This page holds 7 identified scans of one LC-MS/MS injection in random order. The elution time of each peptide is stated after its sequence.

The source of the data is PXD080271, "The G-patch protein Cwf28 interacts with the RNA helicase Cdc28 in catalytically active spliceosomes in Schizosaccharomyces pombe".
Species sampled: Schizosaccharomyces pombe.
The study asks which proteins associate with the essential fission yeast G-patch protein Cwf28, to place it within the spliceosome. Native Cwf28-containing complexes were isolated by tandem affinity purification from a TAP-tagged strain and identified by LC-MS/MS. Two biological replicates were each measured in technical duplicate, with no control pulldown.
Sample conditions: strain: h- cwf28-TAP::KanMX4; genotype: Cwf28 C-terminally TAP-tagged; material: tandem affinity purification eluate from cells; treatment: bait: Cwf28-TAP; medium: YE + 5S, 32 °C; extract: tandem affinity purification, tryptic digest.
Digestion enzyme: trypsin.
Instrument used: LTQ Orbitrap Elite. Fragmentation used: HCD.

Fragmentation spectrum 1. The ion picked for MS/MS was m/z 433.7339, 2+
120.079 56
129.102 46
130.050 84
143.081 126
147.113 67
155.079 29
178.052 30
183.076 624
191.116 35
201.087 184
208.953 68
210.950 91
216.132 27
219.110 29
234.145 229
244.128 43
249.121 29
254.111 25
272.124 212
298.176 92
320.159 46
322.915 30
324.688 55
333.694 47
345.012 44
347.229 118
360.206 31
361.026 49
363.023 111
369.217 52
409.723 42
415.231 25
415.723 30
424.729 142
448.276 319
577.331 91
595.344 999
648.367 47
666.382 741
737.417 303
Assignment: (ac)-SAAFTISK, probability 99%
Fragment annotation: 147.113 y(1)+ | 234.145 y(2)+ | 347.229 y(3)+ | 448.276 y(4)+ | 595.344 y(5)+ | 298.176 y(5)++ | 666.382 y(6)+ | 333.694 y(6)++ | 737.417 y(7)+ | 369.217 y(7)++ | 130.050 b(1)+ | 201.087 b(2)+ | 272.124 b(3)+ | 129.102 y(1)-H2O+ | 216.132 y(2)-H2O+ | 577.331 y(5)-H2O+ | 648.367 y(6)-H2O+ | 324.688 y(6)-H2O++ | 360.206 y(7)-H2O++ | 183.076 b(2)-H2O+ | 254.111 b(3)-H2O+ | 244.128 a(3)+ | 424.729 prec-H2O++ | 143.081 internal AA | 249.121 internal FT | 320.159 internal AFT | 120.079 imm. F
Eluted at 54.1 min

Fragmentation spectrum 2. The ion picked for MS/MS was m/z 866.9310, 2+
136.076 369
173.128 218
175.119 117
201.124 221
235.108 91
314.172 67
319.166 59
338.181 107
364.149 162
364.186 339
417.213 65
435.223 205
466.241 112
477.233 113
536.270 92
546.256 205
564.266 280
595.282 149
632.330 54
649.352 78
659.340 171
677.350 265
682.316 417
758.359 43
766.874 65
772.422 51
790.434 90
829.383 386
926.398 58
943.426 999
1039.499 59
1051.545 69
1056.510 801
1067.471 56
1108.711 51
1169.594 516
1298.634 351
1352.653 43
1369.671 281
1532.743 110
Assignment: SLYAELLNFSEQYR, probability 99%
Fragment annotation: 175.119 y(1)+ | 338.181 y(2)+ | 466.241 y(3)+ | 595.282 y(4)+ | 682.316 y(5)+ | 829.383 y(6)+ | 943.426 y(7)+ | 1056.510 y(8)+ | 1169.594 y(9)+ | 1298.634 y(10)+ | 1369.671 y(11)+ | 1532.743 y(12)+ | 766.874 y(12)++ | 201.124 b(2)+ | 364.186 b(3)+ | 435.223 b(4)+ | 564.266 b(5)+ | 677.350 b(6)+ | 790.434 b(7)+ | 1051.545 b(9)+ | 926.398 y(7)-NH3+ | 1352.653 y(11)-NH3+ | 758.359 y(12)-NH3++ | 417.213 b(4)-H2O+ | 546.256 b(5)-H2O+ | 659.340 b(6)-H2O+ | 772.422 b(7)-H2O+ | 173.128 a(2)+ | 536.270 a(5)+ | 649.352 a(6)+ | 235.108 internal YA | 314.172 internal AEL | 364.149 internal YAE | 477.233 internal LYAE | 136.076 imm. Y
Eluted at 71.3 min

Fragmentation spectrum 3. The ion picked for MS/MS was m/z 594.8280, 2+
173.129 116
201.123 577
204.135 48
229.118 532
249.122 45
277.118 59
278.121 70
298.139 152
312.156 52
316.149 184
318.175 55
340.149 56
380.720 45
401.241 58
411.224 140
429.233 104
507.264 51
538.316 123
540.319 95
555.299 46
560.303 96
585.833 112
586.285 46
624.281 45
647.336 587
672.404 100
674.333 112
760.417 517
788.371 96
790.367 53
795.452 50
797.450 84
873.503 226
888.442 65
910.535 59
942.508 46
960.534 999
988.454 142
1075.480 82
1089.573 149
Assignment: VESLISELNGK, probability 99%
Fragment annotation: 204.135 y(2)+ | 318.175 y(3)+ | 560.303 y(5)+ | 647.336 y(6)+ | 760.417 y(7)+ | 873.503 y(8)+ | 960.534 y(9)+ | 1089.573 y(10)+ | 229.118 b(2)+ | 316.149 b(3)+ | 429.233 b(4)+ | 298.139 b(3)-H2O+ | 411.224 b(4)-H2O+ | 201.123 a(2)+ | 401.241 a(4)+
Eluted at 54.3 min

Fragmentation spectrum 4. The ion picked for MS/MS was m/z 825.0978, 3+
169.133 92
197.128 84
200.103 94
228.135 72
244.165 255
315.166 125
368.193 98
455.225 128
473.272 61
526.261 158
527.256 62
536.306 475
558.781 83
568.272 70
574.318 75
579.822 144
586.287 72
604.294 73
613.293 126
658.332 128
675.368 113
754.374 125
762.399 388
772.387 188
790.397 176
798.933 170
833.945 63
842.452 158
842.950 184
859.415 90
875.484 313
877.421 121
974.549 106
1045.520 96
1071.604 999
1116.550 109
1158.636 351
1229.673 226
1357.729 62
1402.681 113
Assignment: GGISSTTSVSPAAQASPVLSTTTQPK, probability 99%
Fragment annotation: 244.165 y(2)+ | 473.272 y(4)+ | 574.318 y(5)+ | 675.368 y(6)+ | 762.399 y(7)+ | 875.484 y(8)+ | 974.549 y(9)+ | 1071.604 y(10)+ | 536.306 y(10)++ | 1158.636 y(11)+ | 579.822 y(11)++ | 1229.673 y(12)+ | 1357.729 y(13)+ | 798.933 y(16)++ | 842.452 y(17)++ | 228.135 b(3)+ | 315.166 b(4)+ | 604.294 b(7)+ | 790.397 b(9)+ | 877.421 b(10)+ | 1045.520 b(12)+ | 1116.550 b(13)+ | 1402.681 b(16)+ | 586.287 b(7)-H2O+ | 772.387 b(9)-H2O+ | 859.415 b(10)-H2O+ | 169.133 internal PV-CO | 197.128 internal PV | 200.103 internal AQ | 368.193 internal PAAQ | 526.261 internal PAAQAS | 842.950 y(17)++ isotope
Eluted at 49.3 min

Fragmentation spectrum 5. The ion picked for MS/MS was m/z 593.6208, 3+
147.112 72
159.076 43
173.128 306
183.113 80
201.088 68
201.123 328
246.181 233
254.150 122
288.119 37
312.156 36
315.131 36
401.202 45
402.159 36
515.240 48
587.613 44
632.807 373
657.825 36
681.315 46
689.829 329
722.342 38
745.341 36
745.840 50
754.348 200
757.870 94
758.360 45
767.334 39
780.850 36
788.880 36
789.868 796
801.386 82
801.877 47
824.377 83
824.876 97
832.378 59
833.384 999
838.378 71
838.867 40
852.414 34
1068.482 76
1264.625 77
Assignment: LSAENPVDTDKM(ox)TDVK, probability 99%
Fragment annotation: 147.112 y(1)+ | 246.181 y(2)+ | 852.414 y(7)+ | 1068.482 y(9)+ | 632.807 y(11)++ | 689.829 y(12)++ | 754.348 y(13)++ | 789.868 y(14)++ | 833.384 y(15)++ | 201.123 b(2)+ | 401.202 b(4)+ | 515.240 b(5)+ | 767.334 b(14)++ | 657.825 y(12)-CH4SO++ | 681.315 y(12)-NH3++ | 745.341 y(13)-H2O++ | 745.840 y(13)-NH3++ | 757.870 y(14)-CH4SO++ | 801.386 y(15)-CH4SO++ | 824.377 y(15)-H2O++ | 824.876 y(15)-NH3++ | 183.113 b(2)-H2O+ | 254.150 b(3)-H2O+ | 173.128 a(2)+ | 587.613 prec-H2O+++ | 159.076 internal SA | 201.088 internal AE | 288.119 internal SAE | 312.156 internal PVD | 315.131 internal AEN | 402.159 internal SAEN
Eluted at 43.3 min

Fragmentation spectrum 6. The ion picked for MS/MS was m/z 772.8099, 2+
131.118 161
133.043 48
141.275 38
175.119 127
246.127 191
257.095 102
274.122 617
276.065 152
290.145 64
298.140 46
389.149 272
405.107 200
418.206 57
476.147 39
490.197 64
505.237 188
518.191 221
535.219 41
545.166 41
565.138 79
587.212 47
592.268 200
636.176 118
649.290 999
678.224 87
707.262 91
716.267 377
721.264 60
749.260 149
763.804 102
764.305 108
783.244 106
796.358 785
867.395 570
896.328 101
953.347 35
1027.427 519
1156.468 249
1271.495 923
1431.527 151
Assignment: IC(cam)DEC(cam)AFGSSQDR, probability 99%
Fragment annotation: 175.119 y(1)+ | 290.145 y(2)+ | 418.206 y(3)+ | 505.237 y(4)+ | 592.268 y(5)+ | 649.290 y(6)+ | 796.358 y(7)+ | 867.395 y(8)+ | 1027.427 y(9)+ | 1156.468 y(10)+ | 1271.495 y(11)+ | 1431.527 y(12)+ | 716.267 y(12)++ | 274.122 b(2)+ | 389.149 b(3)+ | 518.191 b(4)+ | 678.224 b(5)+ | 749.260 b(6)+ | 896.328 b(7)+ | 953.347 b(8)+ | 707.262 y(12)-H2O++ | 246.127 a(2)+ | 490.197 a(4)+ | 721.264 a(6)+ | 763.804 prec-H2O++ | 276.065 internal C(cam)D | 405.107 internal C(cam)DE | 476.147 internal DEC(cam)A | 565.138 internal C(cam)DEC(cam) | 133.043 imm. C(cam) | 764.305 prec-H2O++ isotope
Eluted at 41.1 min

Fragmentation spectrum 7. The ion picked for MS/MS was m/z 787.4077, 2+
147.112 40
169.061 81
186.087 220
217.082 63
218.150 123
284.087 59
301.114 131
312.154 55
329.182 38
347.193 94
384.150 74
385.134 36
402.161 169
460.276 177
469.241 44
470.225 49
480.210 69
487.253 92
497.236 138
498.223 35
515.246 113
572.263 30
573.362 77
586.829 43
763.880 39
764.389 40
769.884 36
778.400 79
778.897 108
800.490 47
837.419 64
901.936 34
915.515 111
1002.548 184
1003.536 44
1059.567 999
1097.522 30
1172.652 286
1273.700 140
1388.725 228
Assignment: GQDTLGSDNLILEAK, probability 99%
Fragment annotation: 147.112 y(1)+ | 218.150 y(2)+ | 347.193 y(3)+ | 460.276 y(4)+ | 573.362 y(5)+ | 800.490 y(7)+ | 915.515 y(8)+ | 1002.548 y(9)+ | 1059.567 y(10)+ | 1172.652 y(11)+ | 586.829 y(11)++ | 1273.700 y(12)+ | 1388.725 y(13)+ | 186.087 b(2)+ | 301.114 b(3)+ | 402.161 b(4)+ | 515.246 b(5)+ | 572.263 b(6)+ | 329.182 y(3)-H2O+ | 169.061 b(2)-NH3+ | 284.087 b(3)-NH3+ | 384.150 b(4)-H2O+ | 385.134 b(4)-NH3+ | 497.236 b(5)-H2O+ | 498.223 b(5)-NH3+ | 487.253 a(5)+ | 778.400 prec-H2O++ | 778.897 prec-NH3++ | 217.082 internal DT
Eluted at 54.6 min